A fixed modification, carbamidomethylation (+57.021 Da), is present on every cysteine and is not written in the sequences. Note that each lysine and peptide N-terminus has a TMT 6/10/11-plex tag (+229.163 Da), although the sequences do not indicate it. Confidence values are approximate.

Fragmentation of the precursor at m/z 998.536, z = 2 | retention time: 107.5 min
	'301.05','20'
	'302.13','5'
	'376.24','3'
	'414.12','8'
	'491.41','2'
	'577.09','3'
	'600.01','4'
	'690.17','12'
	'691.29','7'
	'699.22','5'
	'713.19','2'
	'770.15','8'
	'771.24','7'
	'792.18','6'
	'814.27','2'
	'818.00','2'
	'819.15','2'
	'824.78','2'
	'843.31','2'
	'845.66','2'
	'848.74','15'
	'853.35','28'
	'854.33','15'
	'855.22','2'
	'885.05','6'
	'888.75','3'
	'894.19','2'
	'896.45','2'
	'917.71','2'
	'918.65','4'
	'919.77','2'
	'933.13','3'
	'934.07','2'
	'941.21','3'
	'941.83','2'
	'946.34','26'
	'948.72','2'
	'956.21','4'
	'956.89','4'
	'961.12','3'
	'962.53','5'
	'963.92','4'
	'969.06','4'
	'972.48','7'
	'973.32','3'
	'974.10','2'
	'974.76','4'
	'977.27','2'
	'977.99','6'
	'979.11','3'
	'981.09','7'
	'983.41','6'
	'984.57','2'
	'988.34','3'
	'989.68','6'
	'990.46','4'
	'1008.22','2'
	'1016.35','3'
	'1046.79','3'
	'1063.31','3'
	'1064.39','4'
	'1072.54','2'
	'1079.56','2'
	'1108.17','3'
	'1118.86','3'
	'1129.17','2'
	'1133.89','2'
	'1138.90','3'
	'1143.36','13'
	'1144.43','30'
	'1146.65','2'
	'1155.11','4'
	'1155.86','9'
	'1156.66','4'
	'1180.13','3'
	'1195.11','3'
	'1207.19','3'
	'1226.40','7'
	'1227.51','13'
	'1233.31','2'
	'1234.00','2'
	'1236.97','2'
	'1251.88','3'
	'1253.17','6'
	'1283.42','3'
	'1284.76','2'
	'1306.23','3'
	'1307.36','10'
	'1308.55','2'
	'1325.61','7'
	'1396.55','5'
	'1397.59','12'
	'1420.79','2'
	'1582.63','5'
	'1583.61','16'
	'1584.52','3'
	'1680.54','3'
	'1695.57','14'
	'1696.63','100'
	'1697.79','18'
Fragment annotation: y3 = 301.05 | y6 = 600.01 | y7 = 713.19 | y8 = 770.15 | y11 = 1143.36 | b3 = 577.09 | b4 = 690.17 | b5 = 853.35 | b7 = 1063.31 | b8 = 1226.40 | b9 = 1283.42 | b10 = 1396.55 | b13 = 1695.57 | y4 or b2 = 414.12 | b4 isotope = 691.29 | b5 isotope = 854.33
Likeliest peptide: SPYLYPLYGLGELPQG (prob. 99%)
Mods: only the fixed ones
Formula: C93[13C]4H143N18[15N]O26
Calculated monoisotopic mass: 1995.0556 Da
Order not fixed by the main ion series: S1-Y3, P6-L7, G11-L13, P14-G16

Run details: The sample was obtained from Mus musculus. Digestion was done with trypsin. Fragmentation was carried out by CID. The fragment scans are low resolution (about ±0.5 m/z).